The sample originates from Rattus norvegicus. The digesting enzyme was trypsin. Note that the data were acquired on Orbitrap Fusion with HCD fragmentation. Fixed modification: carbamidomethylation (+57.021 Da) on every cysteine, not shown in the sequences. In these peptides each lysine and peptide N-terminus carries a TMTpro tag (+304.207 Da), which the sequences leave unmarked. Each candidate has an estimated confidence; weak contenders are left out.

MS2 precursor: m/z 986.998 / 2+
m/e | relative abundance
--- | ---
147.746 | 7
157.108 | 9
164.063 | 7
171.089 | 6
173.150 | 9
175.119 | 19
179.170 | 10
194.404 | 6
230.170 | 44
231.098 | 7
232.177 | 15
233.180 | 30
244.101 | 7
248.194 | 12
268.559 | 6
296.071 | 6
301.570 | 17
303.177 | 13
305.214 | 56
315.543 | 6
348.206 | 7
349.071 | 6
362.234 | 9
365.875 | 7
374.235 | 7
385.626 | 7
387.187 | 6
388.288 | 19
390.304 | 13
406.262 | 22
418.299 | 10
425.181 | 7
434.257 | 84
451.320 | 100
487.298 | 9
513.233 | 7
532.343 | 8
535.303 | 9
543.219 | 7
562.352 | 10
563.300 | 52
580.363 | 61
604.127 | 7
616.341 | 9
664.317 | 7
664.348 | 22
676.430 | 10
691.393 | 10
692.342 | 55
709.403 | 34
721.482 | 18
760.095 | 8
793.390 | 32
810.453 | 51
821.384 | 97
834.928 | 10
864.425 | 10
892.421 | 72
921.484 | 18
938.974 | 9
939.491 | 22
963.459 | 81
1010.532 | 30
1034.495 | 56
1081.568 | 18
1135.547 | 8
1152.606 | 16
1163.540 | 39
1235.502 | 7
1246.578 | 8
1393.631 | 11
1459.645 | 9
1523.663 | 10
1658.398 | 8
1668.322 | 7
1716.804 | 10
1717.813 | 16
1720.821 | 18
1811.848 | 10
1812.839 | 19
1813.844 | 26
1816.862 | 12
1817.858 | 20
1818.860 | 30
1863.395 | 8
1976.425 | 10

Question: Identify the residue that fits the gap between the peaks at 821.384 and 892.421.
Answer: Here the gap is 71.037, a match for alanine (A) with its residue mass of 71.037.

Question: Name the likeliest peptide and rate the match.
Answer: EEEEAAAETEEK (prob. 99%)

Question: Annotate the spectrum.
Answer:
451.320 y1
580.363 y2
709.403 y3
810.453 y4
939.491 y5
1010.532 y6
1081.568 y7
1152.606 y8
434.257 b1
563.300 b2
692.342 b3
821.384 b4
892.421 b5
963.459 b6
1034.495 b7
1163.540 b8
1393.631 b10
562.352 y2-H2O
691.393 y3-H2O
921.484 y5-H2O
1246.578 b9-H2O
406.262 a1
535.303 a2
664.348 a3
793.390 a4
864.425 a5
1135.547 a8
231.098 internal ET
305.214 tag ion

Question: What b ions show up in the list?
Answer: b1, b2, b3, b4, b5, b6, b7, b8 and b10.